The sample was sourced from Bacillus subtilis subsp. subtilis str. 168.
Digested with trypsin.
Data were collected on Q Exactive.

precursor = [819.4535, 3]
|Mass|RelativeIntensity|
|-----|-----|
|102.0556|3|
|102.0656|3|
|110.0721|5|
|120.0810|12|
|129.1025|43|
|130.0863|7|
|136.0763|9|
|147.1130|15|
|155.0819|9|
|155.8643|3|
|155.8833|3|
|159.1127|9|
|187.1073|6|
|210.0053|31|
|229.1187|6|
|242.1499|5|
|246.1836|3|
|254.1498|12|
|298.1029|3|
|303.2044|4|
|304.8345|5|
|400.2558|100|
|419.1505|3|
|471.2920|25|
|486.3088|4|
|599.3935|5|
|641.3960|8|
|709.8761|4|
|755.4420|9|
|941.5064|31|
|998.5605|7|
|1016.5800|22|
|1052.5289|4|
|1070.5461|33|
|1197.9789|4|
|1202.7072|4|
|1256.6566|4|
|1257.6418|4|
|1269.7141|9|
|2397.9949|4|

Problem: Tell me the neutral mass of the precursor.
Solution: Subtract 1.00728 from the m/z and multiply the result by 3: 2455.339 Da.

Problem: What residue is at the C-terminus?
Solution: That is lysine (K).

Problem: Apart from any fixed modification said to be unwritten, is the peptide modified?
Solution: No, none to report.

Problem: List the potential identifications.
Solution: KLLMLTTGGTIASVEGENGLAPGVK
Assignment confidence: 99%

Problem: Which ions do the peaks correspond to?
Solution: 147.1130 = y1, 246.1836 = y2, 303.2044 = y3, 400.2558 = y4, 471.2920 = y5, 641.3960 = y7, 755.4420 = y8, 941.5064 = y10, 1070.5461 = y11, 1256.6566 = y13, 486.3088 = b4, 599.3935 = b5, 1016.5800 = b10, 129.1025 = y1-H2O, 130.0863 = y1-NH3, 1052.5289 = y11-H2O, 998.5605 = b10-H2O, 1269.7141 = b13-H2O, 155.0819 = int(PG), 159.1127 = int(SV-CO), 187.1073 = int(SV), 229.1187 = int(VE), 242.1499 = int(GLA), 254.1498 = int(PGV), 102.0556 = immonium E

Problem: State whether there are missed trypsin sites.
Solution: 1 altogether: after K1.